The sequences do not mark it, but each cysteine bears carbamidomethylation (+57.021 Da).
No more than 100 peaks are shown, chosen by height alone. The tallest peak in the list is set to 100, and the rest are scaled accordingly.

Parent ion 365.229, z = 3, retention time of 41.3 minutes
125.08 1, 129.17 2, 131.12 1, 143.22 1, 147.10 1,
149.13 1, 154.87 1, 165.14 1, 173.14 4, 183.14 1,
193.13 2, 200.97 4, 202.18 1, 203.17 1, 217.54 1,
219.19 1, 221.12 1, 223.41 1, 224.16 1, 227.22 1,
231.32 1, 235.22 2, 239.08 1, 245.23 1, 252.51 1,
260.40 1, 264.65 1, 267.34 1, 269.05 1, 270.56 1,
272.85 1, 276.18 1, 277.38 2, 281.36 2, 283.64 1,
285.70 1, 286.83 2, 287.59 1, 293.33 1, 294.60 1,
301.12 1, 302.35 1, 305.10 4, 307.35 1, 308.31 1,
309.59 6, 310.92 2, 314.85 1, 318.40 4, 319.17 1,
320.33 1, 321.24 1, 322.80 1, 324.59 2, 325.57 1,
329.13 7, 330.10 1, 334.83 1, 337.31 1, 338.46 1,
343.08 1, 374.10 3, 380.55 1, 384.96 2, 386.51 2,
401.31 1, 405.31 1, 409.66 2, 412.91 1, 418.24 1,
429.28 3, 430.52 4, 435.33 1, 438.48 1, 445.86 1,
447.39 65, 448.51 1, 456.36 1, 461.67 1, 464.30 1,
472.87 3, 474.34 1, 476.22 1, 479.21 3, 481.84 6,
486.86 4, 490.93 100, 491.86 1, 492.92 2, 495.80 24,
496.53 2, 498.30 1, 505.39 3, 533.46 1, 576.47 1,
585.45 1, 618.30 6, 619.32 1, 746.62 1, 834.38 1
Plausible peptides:
1. LSFKLSSALK (99%)
Chemical formula: C51H88N12O14 | Calculated monoisotopic mass: 1092.6543 Da | Share of listed intensity explained: 58% | Cleavages seen: 4 of 9 | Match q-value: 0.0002 | Organism: Mus musculus | Precursor neutral mass: 1092.665 Da | Order not shown by the fragments: F3-K4, S6-K10
Marked peaks: 129.17 y1-18, 173.14 a2, 200.97 b2, 309.59 y6^2+, 447.39 y8^2+, 481.84 y9-18^2+, 490.93 y9^2+, 505.39 y5, 618.30 y6, 619.32 y6 M+1

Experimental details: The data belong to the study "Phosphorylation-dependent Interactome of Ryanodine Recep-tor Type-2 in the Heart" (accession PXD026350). The sample analysed here came from Mus musculus. Conditions of this sample: material: heart ventricle lysate. Protein cleavage by trypsin. Acquisition: CID on LTQ Orbitrap Discovery. The fragment scans are low resolution (about ±0.5 m/z).